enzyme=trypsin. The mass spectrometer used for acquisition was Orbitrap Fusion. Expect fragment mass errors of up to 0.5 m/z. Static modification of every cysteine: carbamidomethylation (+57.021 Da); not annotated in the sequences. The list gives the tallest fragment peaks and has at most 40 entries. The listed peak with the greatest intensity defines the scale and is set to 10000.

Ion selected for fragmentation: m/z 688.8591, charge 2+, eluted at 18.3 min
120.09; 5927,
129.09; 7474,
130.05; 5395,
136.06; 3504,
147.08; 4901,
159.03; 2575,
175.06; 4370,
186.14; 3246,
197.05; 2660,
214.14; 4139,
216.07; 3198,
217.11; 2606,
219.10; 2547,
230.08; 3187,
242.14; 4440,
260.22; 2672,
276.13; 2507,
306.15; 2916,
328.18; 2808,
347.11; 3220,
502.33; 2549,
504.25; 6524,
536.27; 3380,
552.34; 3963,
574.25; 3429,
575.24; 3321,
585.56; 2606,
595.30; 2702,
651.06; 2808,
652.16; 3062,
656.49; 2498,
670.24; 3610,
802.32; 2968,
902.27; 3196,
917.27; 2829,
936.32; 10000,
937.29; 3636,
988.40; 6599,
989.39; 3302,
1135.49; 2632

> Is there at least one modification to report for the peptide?
Yes, it is modified: oxidation on M4.

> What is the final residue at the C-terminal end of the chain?
K, lysine.

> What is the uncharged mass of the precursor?
1375.704 Da [(m/z − 1.00728) × 2].

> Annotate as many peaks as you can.
y1 at 147.08, y3 at 347.11, y5 at 574.25, y7 at 802.32, y9 at 988.40, y10 at 1135.49, b3 at 242.14, b9 at 902.27, y1-H2O at 129.09, a3 at 214.14, y9 iso1 at 989.39

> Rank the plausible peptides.
1. AAVM(ox)GEDIVQTVK - very strong, 99%

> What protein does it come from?
LD30467p (M1BP, Q9VHM3, Drosophila melanogaster), residues 101 to 113.